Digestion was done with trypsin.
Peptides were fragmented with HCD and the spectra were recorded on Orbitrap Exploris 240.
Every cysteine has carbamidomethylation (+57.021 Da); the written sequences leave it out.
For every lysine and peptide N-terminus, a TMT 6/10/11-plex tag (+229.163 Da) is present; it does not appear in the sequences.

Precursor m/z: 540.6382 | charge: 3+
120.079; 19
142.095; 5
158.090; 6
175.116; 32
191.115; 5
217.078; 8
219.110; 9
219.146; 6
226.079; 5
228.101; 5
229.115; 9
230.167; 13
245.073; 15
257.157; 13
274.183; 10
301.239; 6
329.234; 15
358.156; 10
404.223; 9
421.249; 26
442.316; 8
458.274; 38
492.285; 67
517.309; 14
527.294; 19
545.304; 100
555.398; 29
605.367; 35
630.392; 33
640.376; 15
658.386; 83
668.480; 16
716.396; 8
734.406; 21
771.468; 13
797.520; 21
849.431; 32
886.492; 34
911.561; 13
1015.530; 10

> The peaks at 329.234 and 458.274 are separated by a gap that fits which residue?
They sit 129.040 apart, and that matches glutamate (E) (residue mass 129.043).

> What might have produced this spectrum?
VESLLDELAFVR (99%)

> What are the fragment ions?
b(3) = 545.304; b(4) = 658.386; y(4) = 492.285; b(2) = 458.274; y(5) = 605.367; b(6) = 886.492; a(4) = 630.392; y(7) = 849.431; y(1) = 175.116; y(3) = 421.249; y(6) = 734.406; Imm-F = 120.079; b(3)-H2O = 527.294; b(4)-H2O = 640.376; b(1) = 329.234; internal-DE = 245.073; a(3) = 517.309; y(2)-NH3 = 257.157; intact tag = 230.167; b(5) = 771.468; b(7) = 1015.530; y(2) = 274.183; internal-LDE = 358.156; internal-LD = 229.115; internal-AF = 219.110; y(3)-NH3 = 404.223; internal-ES = 217.078; y(6)-H2O = 716.396; a(1) = 301.239; y(1)-NH3 = 158.090; internal-AF-CO = 191.115